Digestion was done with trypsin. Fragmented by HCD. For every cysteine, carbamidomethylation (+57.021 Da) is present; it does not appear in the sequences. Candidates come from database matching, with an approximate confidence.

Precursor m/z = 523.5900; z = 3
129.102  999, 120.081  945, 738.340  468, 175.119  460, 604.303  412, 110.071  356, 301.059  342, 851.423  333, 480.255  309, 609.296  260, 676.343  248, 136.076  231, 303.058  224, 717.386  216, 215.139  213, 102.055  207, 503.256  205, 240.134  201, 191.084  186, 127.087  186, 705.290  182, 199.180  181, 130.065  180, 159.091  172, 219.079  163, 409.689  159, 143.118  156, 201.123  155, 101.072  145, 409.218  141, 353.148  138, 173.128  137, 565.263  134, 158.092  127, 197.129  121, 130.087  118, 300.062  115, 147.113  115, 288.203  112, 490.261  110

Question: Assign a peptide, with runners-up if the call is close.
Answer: M[+15.9949]AELEKLEEAFSR
Assignment confidence: 0.90

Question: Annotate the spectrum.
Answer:
mz,ion
102.055,Imm-E
120.081,Imm-F
158.092,y1-NH3
175.119,y1
191.084,a2
219.079,b2
409.218,y3
480.255,y4
490.261,y8(2+)
609.296,y5
738.340,y6
851.423,y7

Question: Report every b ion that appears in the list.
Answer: b2.

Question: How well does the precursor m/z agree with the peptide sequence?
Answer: The calculated m/z comes out at 523.5923, for an error of -4.5 ppm.

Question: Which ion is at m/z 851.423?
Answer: The ion y7 gives the peak at m/z 851.423; it corresponds to the last 7 residues (LEEAFSR), charge 1+.